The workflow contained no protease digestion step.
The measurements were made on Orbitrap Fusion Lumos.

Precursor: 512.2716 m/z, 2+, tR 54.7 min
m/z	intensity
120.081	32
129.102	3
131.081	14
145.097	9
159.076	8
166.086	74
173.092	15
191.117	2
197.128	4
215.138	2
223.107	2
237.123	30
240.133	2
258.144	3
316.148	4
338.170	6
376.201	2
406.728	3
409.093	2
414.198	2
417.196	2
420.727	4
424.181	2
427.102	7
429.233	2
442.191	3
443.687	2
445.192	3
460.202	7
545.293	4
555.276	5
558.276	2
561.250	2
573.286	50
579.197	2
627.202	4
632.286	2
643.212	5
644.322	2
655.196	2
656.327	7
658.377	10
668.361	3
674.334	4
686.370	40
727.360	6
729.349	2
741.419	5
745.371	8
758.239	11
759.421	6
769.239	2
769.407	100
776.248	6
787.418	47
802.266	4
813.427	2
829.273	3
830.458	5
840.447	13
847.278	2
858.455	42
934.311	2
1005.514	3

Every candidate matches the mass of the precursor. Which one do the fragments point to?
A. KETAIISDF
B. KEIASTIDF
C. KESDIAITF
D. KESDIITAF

KESDIITAF, option D.

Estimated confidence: confident, 99%
Assigned peaks: 120.081 [imm. F] | 145.097 [internal TA-CO] | 166.086 [y1] | 173.092 [internal TA] | 197.128 [internal IT-H2O] | 215.138 [internal IT] | 237.123 [y2] | 240.133 [b2-H2O] | 258.144 [b2] | 316.148 [internal SDI] | 338.170 [y3] | 420.727 [b8-H2O^2] | 429.233 [internal SDII] | 442.191 [b4-H2O] | 445.192 [internal ESDI] | 460.202 [b4] | 545.293 [a5] | 555.276 [b5-H2O] | 573.286 [b5] | 658.377 [a6] | 668.361 [b6-H2O] | 686.370 [b6] | 759.421 [a7] | 769.407 [b7-H2O] | 787.418 [b7] | 830.458 [a8] | 840.447 [b8-H2O] | 858.455 [b8]